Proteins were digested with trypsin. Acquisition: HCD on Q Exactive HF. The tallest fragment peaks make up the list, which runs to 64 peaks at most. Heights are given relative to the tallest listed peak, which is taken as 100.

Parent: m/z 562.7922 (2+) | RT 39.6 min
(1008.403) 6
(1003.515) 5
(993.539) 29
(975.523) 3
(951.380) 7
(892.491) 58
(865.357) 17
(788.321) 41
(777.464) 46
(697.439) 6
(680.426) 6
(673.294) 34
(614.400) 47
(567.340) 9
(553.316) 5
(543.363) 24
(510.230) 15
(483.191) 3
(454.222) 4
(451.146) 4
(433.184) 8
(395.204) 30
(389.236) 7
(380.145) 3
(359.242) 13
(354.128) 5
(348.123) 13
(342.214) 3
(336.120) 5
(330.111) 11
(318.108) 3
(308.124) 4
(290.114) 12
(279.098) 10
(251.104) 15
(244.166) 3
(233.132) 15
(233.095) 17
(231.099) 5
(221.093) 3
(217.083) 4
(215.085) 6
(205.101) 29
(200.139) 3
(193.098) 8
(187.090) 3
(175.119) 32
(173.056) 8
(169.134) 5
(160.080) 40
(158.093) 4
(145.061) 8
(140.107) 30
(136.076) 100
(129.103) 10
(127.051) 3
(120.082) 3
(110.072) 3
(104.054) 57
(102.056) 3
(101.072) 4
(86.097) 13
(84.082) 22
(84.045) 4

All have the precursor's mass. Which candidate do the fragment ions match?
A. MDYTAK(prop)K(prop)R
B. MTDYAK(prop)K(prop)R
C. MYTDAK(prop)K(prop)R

B; MTDYAK(prop)K(prop)R.

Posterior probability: 90%
Fragment assignments: 136.076 -> immonium Y | 892.491 -> y6 | 104.054 -> immonium M | 614.400 -> y4 | 777.464 -> y5 | 175.119 -> y1 | 205.101 -> a2 | 993.539 -> y7 | 543.363 -> y3 | 233.095 -> b2 | 251.104 -> internal-DY-CO | 348.123 -> b3 | 359.242 -> y2 | 330.111 -> b3-H2O | 279.098 -> internal-DY | 389.236 -> y5++ | 215.085 -> b2-H2O | 158.093 -> y1-NH3 | 217.083 -> internal-TD | 380.145 -> internal-TDY | 342.214 -> y2-NH3 | 975.523 -> y7-H2O